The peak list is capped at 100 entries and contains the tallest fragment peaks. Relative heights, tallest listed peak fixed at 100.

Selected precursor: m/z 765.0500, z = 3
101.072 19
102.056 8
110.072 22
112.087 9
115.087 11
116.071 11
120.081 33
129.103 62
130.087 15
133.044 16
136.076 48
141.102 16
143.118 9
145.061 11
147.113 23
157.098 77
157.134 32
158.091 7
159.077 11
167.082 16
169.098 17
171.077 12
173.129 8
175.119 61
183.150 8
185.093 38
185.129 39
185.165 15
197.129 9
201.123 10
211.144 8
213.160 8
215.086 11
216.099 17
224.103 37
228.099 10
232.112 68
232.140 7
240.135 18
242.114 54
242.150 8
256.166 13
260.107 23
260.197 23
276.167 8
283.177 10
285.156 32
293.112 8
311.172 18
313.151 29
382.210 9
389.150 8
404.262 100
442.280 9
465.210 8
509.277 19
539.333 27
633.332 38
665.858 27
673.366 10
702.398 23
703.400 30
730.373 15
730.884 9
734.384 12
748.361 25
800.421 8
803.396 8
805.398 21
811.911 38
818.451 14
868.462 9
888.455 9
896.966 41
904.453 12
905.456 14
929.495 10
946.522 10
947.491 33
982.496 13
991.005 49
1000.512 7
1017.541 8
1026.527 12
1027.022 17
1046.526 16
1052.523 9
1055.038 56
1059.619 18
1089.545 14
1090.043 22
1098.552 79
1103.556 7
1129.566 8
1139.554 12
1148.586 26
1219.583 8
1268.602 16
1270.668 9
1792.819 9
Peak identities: 404.262 = y3, 1098.552 = y20++, 157.098 = a2, 175.119 = y1, 1055.038 = y19++, 242.114 = b3, 991.005 = y17++, 136.076 = imm. Y, 896.966 = y15++, 185.129 = int(AL), 185.093 = b2, 633.332 = y5, 811.911 = y13++, 224.103 = b3-H2O, 947.491 = y16++, 157.134 = int(AL-CO), 285.156 = a4, 313.151 = b4, 665.858 = y11++, 748.361 = y6, 1090.043 = y20-NH3++, 509.277 = y8++, 216.099 = int(SGA), 1027.022 = y18++ iso1, 1046.526 = y19-NH3++, 167.082 = b2-H2O, 730.373 = y12++, 1089.545 = y20-H2O++, 982.496 = y17-NH3++, 904.453 = y7, 1026.527 = y18++, 145.061 = int(SG), 159.077 = int(AS), 868.462 = y14++, 112.087 = imm. R-NH3, 888.455 = y15-NH3++, 1017.541 = y8, 102.056 = imm. E, 276.167 = y2, 293.112 = int(YE), 803.396 = y13-NH3++, 1000.512 = y8-NH3, 158.091 = y1-NH3
Sequence: PSGASTGIYEALELRDNDKTR [very high, 99%]
Modifications: none; Calculated monoisotopic mass: 2292.1346 Da; Bonds covered: 17 of 20; Protein match: Alpha-enolase (ENO1, P06733); Residues: 36-56; Species: Homo sapiens; Neutral mass: 2292.128 Da; Order not fixed by the main ion series: A11-E13, N17-D18

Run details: The biological material was derived from Homo sapiens. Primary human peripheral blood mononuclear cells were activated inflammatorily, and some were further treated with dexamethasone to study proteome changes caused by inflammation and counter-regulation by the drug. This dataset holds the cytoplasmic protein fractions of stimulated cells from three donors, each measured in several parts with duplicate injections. Conditions of this sample: material: peripheral blood mononuclear cells; treatment: inflammatory stimulation; extract: cytoplasmic protein fraction; method: Q Exactive, shotgun LC-MS/MS. Precursors were fragmented using HCD.